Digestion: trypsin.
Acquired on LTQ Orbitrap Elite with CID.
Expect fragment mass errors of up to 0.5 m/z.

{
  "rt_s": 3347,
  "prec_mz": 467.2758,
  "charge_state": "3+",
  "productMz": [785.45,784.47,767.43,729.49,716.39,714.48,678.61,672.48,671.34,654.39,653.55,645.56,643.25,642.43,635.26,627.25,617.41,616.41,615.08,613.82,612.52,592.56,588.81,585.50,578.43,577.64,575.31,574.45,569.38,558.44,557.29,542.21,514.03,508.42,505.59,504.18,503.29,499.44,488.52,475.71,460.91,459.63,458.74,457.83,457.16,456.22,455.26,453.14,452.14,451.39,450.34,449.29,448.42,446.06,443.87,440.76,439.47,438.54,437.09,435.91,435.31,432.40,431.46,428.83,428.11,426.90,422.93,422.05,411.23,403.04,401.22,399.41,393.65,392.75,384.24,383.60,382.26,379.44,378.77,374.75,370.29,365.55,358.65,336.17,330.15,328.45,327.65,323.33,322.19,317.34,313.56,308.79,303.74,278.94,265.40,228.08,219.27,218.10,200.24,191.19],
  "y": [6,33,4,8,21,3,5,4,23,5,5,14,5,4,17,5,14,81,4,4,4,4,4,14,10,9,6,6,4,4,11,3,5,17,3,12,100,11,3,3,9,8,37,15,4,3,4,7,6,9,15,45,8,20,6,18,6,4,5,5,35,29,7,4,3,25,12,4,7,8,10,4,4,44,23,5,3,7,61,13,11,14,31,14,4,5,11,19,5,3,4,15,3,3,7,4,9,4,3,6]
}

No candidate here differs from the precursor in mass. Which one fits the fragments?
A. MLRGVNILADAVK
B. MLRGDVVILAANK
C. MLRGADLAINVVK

A, sequence MLRGVNILADAVK.

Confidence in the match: 99%
Peak identities: 503.29 -> y5, 616.41 -> y6, 449.29 -> b8 2+, 392.75 -> b7 2+, 784.47 -> b7, 432.40 -> y4, 671.34 -> b6, 308.79 -> y6 2+, 365.55 -> y7 2+, 336.17 -> b6 2+, 617.41 -> y6 iso1, 504.18 -> y5 iso1, 557.29 -> b5, 401.22 -> b3, 729.49 -> y7, 785.45 -> b7 iso1, 558.44 -> b5 iso1, 672.48 -> b6 iso1